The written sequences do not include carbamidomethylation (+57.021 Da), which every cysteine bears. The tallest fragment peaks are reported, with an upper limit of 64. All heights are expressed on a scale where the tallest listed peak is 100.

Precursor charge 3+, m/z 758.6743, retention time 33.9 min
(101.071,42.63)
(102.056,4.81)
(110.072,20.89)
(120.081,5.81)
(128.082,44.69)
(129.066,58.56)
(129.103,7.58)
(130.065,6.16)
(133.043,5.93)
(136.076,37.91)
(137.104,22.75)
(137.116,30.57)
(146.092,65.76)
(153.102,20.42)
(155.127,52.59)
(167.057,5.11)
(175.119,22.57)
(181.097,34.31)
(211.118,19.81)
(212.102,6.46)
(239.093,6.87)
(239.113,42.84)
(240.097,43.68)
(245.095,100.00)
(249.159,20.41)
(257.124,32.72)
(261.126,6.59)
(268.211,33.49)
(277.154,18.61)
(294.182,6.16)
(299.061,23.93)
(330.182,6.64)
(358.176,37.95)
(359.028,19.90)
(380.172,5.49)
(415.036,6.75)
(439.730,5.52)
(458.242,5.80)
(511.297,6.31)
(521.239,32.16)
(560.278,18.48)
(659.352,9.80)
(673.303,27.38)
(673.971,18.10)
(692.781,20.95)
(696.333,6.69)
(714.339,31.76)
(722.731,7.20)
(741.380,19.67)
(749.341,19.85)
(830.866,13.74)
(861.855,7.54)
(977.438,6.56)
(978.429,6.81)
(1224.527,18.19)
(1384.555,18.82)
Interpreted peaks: 155.13 = y1; 268.21 = y2; 511.30 = y4; 741.38 = y6; 439.73 = y7²⁺; 1224.53 = y10; 1384.56 = y11; 692.78 = y11²⁺; 749.34 = y12²⁺; 830.87 = y13²⁺; 673.30 = y16³⁺; 257.12 = b2; 137.12 = y1-H2O; 239.11 = b2-H2O; 240.10 = b2-NH3; 101.07 = a1; 102.06 = imm. E; 110.07 = imm. H; 133.04 = imm. C(cam); 136.08 = imm. Y
Peptide: QQPM[Oxidation]IYICGECHTENEIK[Label:13C(6)15N(2)]
Certainty: 0.95
Modified residues: oxidation on M4 and a heavy SILAC label on K18
Chemical formula: C88[13C]6H148N24[15N]2O33S3
Mass error: +0.2 ppm
Bonds covered: 10 of 17
Protein: DNA-directed RNA polymerases I, II, and III subunit RPABC4 (POLR2K, P53803)
Protein positions: 12-29
Observed mass: 2273.001 Da
Residues the ladder does not order: P3-I5, G9-C11, T13-E14, N15-E16

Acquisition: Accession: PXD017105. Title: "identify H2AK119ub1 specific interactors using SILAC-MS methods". The sample is from Homo sapiens. SILAC-labelled 293T nuclear extract; pull-down with biotinylated H2A or H2AK119ub1 mononucleosomes on streptavidin beads; light and heavy eluates combined, in-gel digested; nano-LC-MS/MS on Easy nLC 1000 with Q Exactive. Protein digestion was performed with trypsin. The fragmentation method was HCD, and the measurements were made on Q Exactive.